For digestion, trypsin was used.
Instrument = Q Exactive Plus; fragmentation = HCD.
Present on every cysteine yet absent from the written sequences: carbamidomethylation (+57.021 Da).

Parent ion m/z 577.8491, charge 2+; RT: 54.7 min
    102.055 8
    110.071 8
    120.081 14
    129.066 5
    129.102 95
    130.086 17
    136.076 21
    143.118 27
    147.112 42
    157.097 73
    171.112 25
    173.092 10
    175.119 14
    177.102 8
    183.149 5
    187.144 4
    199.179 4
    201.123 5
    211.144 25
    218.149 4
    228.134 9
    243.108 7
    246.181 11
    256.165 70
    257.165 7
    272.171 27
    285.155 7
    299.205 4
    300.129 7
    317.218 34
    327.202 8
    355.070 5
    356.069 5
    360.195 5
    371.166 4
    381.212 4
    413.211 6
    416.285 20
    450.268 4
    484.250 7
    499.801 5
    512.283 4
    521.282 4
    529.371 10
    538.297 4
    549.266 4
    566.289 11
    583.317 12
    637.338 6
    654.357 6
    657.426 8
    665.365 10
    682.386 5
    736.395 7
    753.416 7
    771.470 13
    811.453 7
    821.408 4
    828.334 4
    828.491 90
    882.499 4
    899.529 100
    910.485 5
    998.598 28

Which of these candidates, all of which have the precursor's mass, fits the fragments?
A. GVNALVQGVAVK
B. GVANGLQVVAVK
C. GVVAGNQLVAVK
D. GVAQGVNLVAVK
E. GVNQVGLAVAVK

GVVAGNQLVAVK, labeled C. Matches among the b and y ions: 8 for A, 9 for B, 15 for C, 11 for D and 8 for E.

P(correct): 99%
Assigned peaks:
  147.112 y1
  246.181 y2
  317.218 y3
  416.285 y4
  529.371 y5
  657.426 y6
  771.470 y7
  828.491 y8
  899.529 y9
  450.268 y9++
  998.598 y10
  499.801 y10++
  157.097 b2
  256.165 b3
  327.202 b4
  130.086 y1-NH3
  299.205 y3-H2O
  882.499 y9-NH3
  129.102 a2
  129.066 int. AG
  143.118 int. VA-CO
  171.112 int. VA
  228.134 int. VAG
  243.108 int. NQ
  300.129 int. GNQ
  371.166 int. AGNQ
  413.211 int. GNQL